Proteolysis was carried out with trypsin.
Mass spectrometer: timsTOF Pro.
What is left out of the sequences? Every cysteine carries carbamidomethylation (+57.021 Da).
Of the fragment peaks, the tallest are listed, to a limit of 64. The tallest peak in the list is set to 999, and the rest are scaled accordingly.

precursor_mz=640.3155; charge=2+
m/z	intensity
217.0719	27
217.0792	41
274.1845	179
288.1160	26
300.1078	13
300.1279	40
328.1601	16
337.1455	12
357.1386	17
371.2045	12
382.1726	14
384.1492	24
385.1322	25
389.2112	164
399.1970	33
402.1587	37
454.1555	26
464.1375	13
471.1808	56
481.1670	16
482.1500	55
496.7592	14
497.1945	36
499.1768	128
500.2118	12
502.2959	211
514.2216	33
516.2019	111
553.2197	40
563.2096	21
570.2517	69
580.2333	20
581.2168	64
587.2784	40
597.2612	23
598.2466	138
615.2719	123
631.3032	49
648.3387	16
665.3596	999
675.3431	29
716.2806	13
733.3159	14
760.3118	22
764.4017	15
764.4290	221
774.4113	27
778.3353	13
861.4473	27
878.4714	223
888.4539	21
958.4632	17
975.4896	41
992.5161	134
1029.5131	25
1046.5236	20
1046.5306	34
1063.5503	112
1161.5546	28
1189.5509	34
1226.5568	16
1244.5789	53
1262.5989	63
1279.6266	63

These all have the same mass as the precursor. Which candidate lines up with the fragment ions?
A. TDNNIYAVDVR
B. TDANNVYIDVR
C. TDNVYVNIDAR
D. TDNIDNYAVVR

B (TDANNVYIDVR).

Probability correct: 0.99
Marked peaks: 217.08 (b2), 274.18 (y2), 288.12 (b3), 300.13 (internal ANN), 328.16 (internal NNV), 371.20 (y3-H2O), 384.15 (b4-H2O), 385.13 (b4-NH3), 389.21 (y3), 399.20 (internal ANNV), 402.16 (b4), 496.76 (y8++), 499.18 (b5-NH3), 502.30 (y4), 516.20 (b5), 587.28 (a6), 597.26 (b6-H2O), 598.25 (b6-NH3), 615.27 (b6), 631.30 (p-H2O++), 648.34 (y5-NH3), 665.36 (y5), 760.31 (b7-H2O), 764.43 (y6), 778.34 (b7), 861.45 (y7-NH3), 878.47 (y7), 975.49 (y8-NH3), 992.52 (y8), 1046.52 (y9-NH3), 1063.55 (y9), 1161.55 (y10-NH3), 1279.63 (p)